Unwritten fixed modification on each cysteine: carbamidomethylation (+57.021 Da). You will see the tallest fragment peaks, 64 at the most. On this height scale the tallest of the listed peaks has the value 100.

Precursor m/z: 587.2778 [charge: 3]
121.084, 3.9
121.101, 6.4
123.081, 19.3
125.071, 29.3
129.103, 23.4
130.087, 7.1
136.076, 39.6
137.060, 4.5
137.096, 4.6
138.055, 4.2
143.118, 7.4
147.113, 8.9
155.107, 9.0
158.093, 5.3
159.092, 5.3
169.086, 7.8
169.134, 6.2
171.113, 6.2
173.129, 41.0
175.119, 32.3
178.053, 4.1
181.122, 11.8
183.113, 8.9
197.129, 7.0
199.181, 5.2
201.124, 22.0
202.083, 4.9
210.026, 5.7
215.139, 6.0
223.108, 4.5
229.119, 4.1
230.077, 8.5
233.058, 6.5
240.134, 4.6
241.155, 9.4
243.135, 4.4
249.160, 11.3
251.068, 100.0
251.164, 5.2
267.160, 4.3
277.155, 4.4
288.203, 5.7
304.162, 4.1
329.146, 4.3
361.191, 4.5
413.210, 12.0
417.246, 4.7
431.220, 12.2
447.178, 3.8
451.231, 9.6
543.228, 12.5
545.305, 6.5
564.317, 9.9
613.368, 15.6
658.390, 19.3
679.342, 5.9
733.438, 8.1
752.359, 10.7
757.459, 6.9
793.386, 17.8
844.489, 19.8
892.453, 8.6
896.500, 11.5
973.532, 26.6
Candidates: not identified

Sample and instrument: Proteolysis was carried out with trypsin. Fragment spectra were generated by HCD and measured on Q Exactive.